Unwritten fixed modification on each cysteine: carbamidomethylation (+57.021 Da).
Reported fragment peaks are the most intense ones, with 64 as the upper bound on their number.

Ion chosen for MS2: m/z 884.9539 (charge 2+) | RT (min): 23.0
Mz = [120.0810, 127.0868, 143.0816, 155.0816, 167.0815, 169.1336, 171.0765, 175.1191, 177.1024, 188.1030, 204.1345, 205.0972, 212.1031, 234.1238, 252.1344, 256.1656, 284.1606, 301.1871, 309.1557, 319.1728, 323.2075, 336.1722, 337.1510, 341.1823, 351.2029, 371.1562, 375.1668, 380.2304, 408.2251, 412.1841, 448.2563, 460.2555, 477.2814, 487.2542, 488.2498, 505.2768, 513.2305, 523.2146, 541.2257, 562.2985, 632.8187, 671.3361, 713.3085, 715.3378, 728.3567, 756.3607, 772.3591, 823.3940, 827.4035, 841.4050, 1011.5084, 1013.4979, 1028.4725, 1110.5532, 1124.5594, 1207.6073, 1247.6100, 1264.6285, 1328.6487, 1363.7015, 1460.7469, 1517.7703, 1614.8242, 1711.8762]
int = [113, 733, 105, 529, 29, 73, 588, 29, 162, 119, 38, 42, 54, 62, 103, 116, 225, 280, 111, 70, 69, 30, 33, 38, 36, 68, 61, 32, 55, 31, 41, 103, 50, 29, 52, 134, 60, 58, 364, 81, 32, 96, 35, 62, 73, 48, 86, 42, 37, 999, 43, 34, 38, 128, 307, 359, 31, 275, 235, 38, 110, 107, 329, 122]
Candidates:
- GPPGPVGPPGLAGPP(+15.99)GESGR (0.65)
Fragment assignments:
ion	m/z
a2+	127.0868
internal P(+15.99)G-CO	143.0816
b2+	155.0816
internal P(+15.99)G	171.0765
y1+	175.1191
b3-H2O+	234.1238
b3+	252.1344
b4+	309.1557
y3+	319.1728
internal PGPV	351.2029
internal PGPVG	408.2251
internal PPGPV	448.2563
a6+	477.2814
b6+	505.2768
internal PP(+15.99)GESG	541.2257
b7+	562.2985
y14++	632.8187
y7+	715.3378
y8+	772.3591
y11+	1013.4979
y12+	1110.5532
y13+	1207.6073
y14-NH3+	1247.6100
y14+	1264.6285
y15+	1363.7015
y16+	1460.7469
y17+	1517.7703
y18+	1614.8242
y19+	1711.8762

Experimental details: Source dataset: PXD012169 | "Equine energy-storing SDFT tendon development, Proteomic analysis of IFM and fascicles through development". Organism(s): Equus caballus. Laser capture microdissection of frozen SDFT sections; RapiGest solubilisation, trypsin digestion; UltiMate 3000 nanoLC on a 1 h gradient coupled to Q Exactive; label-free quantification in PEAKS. Conditions of this sample: material: superficial digital flexor tendon fascicles; time: 0 days (not weight-bearing). Proteins were cut into peptides with trypsin. The mass spectrometer used for acquisition was Q Exactive.